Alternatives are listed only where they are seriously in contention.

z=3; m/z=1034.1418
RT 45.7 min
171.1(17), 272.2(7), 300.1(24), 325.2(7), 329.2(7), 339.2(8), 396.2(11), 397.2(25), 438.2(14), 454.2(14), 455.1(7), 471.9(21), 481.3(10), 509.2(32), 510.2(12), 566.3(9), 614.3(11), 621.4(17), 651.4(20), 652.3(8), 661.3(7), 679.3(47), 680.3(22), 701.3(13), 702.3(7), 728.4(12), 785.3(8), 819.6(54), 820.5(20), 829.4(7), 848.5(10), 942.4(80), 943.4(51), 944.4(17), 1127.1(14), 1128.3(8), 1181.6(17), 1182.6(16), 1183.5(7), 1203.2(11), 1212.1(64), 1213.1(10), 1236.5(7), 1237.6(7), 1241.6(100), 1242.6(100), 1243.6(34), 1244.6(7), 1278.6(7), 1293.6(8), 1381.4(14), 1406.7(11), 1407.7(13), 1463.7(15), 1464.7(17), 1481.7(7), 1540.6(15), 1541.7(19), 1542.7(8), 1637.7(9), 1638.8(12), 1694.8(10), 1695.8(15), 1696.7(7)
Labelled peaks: 171.1 -> b2; 272.2 -> y2; 329.2 -> y3; 438.2 -> b5; 471.9 -> y10(2+); 566.3 -> b13(2+); 614.3 -> y6; 621.4 -> y13(2+); 651.4 -> a8; 661.3 -> b8-18; 679.3 -> b8; 680.3 -> b8 13C; 701.3 -> y7; 702.3 -> y7 13C; 819.6 -> y17(2+); 829.4 -> y9; 942.4 -> y10; 943.4 -> y10 13C; 1128.3 -> y12; 1241.6 -> y13; 1278.6 -> b14; 1406.7 -> b15; 1463.7 -> b16; 1540.6 -> y16; 1637.7 -> y17; 1694.8 -> y18
Candidate: GLP[Oxidation]GPP[Oxidation]GAP[Oxidation]GPQGFQGPP[Oxidation]GEP[Oxidation]GEP[Oxidation]GASGPMGPR (0.25); alternatively GLPGP[Oxidation]P[Oxidation]GAP[Oxidation]GPQGFQGPP[Oxidation]GEP[Oxidation]GEP[Oxidation]GASGPMGPR (0.10)
The peaks do not settle the modification site.

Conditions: The sample is from Homo sapiens. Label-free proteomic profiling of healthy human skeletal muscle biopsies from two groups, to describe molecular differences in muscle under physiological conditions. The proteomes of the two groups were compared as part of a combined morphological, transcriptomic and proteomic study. Sample conditions: material: skeletal muscle biopsy; clinical group: healthy (no neuromuscular disorder); extract: whole tissue protein lysate, tryptic digest. Digestion protease: trypsin. Instrument = Orbitrap Fusion Lumos; fragmentation = HCD. Low-resolution MS/MS; allow 0.5 m/z on fragment masses.